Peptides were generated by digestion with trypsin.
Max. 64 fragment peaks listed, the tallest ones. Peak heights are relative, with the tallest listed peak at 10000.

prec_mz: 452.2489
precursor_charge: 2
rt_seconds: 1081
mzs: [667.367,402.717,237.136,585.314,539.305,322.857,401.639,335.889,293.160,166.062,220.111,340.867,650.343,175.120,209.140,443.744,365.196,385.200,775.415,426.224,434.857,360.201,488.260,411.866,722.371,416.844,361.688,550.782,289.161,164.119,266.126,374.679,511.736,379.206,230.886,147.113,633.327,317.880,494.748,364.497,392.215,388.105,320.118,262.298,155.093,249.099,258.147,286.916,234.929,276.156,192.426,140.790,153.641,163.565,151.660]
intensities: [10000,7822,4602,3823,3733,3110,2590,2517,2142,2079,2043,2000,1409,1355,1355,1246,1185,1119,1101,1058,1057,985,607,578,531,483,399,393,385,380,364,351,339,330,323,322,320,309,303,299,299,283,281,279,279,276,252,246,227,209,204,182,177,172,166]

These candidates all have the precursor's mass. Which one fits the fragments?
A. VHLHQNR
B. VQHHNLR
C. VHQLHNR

VHQLHNR, candidate C.

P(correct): 0.99
Interpreted peaks:
ion	m/z
y(5)	667.367
y(6)^2+	402.717
b(2)	237.136
y(4)	539.305
y(5)-NH3	650.343
y(1)	175.120
a(2)	209.140
b(3)	365.196
y(3)	426.224
y(2)	289.161
int. HQ	266.126